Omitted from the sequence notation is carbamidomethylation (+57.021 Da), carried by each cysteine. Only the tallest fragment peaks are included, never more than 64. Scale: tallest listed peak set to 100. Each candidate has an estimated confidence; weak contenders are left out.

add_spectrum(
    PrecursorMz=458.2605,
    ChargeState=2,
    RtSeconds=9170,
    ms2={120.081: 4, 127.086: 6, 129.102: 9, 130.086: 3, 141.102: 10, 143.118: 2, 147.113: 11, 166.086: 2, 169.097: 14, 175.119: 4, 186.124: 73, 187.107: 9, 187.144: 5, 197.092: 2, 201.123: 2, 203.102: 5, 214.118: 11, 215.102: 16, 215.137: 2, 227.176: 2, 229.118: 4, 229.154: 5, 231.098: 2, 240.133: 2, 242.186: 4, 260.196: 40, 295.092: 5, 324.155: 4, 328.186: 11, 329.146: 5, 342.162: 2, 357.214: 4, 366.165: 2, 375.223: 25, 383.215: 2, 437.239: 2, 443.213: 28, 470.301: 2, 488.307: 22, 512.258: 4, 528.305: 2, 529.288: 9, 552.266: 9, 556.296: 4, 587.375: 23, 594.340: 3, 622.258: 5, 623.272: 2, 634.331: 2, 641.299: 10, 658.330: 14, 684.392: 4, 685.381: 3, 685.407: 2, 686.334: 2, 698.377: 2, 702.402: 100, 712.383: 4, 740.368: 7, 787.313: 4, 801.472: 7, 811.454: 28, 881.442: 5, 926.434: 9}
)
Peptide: NVDVIDLK (prob. 0.50); alternatively NVDVIDIK (prob. 0.50)
Neutral mass: 914.506 Da
Ion assignments (best match): {"702.402": "y6", "186.124": "a2", "260.196": "y2", "443.213": "internal-DVID", "375.223": "y3", "587.375": "y5", "488.307": "y4", "215.102": "internal-VD", "214.118": "b2", "147.113": "y1", "328.186": "internal-DVI", "187.107": "internal-VD-28", "129.102": "y1-18", "801.472": "y7", "329.146": "b3", "357.214": "y3-18", "229.118": "internal-ID", "684.392": "y6-18", "242.186": "y2-18", "685.381": "y6-17", "130.086": "y1-17", "201.123": "internal-ID-28", "470.301": "y4-18", "197.092": "b2-17"}

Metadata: Derived from Schaalia odontolytica. Experimental condition: material: cell wall; medium: brain heart infusion (BHI) broth; time: 24 h growth; extract: mutanolysin-released cell wall proteins. The sample was digested using trypsin. MS instrument: Orbitrap Fusion.